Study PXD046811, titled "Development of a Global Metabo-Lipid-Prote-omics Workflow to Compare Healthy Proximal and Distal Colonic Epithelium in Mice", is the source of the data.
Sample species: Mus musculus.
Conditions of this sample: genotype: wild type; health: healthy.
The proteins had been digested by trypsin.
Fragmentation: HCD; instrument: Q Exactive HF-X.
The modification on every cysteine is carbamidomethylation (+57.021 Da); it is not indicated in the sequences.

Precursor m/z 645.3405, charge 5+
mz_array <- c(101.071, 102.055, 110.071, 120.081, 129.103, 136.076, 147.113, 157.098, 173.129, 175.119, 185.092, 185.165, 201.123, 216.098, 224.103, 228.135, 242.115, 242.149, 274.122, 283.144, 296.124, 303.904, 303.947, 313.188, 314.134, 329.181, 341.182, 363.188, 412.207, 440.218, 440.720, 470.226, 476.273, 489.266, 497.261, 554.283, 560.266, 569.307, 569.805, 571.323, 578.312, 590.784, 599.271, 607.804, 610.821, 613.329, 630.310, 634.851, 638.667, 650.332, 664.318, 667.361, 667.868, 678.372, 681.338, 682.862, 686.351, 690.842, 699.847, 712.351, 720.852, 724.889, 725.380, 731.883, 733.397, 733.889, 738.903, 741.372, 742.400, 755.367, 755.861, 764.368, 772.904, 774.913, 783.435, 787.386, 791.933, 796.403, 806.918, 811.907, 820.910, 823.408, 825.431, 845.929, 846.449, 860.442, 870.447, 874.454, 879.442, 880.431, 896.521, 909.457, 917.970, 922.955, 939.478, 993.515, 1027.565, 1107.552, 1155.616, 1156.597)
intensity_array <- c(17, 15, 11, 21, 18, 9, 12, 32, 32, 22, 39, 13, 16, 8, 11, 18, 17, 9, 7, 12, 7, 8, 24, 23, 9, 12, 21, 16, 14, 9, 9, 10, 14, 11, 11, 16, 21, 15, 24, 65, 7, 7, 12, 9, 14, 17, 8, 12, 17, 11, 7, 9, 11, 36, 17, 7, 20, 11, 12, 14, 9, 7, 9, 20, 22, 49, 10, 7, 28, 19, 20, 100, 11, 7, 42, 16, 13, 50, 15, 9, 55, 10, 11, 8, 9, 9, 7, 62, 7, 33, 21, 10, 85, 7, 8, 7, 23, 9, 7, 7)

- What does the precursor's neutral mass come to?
  Mass (neutral) 3221.666 Da, computed as (m/z − 1.00728) × 5.

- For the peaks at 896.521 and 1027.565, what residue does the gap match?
  The observed gap, 131.044, agrees with the residue mass of methionine (M), 131.040.

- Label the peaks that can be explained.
  764.368 b14 2+, 820.910 b15 2+, 733.889 y13-NH3 2+, 783.435 y7, 678.372 y12 2+, 173.129 a2, 742.400 y13 2+, 569.805 y10-NH3 2+, 1027.565 y9, 733.397 y13-H2O 2+, 896.521 y8, 755.861 b14-NH3 2+, 755.367 b14-H2O 2+, 129.103 y1-H2O, 101.071 imm(Q), 613.329 y5, 363.188 y3, 201.123 b2, 102.055 imm(E), 569.307 y10-H2O 2+, 476.273 y4, 791.933 y14 2+, 634.851 y11 2+, 147.113 y1, 699.847 b13 2+, 329.181 int. QSL, 110.071 imm(H), 690.842 b13-H2O 2+, 811.907 b15-H2O 2+, 314.134 int. EPS, 607.804 b11 2+, 1155.616 y10, 578.312 y10 2+, 870.447 b16 2+, 296.124 int. EPS-H2O

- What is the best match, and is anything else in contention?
  SLDKNNDGKIEPSEIVQSLQMLGLHISEK
Estimated probability: 99%

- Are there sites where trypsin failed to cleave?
  2; cleavage was missed after K4 and K9.

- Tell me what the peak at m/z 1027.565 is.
  The peak at m/z 1027.565 is assigned to y9, which represents the last 9 residues (MLGLHISEK), charge 1+.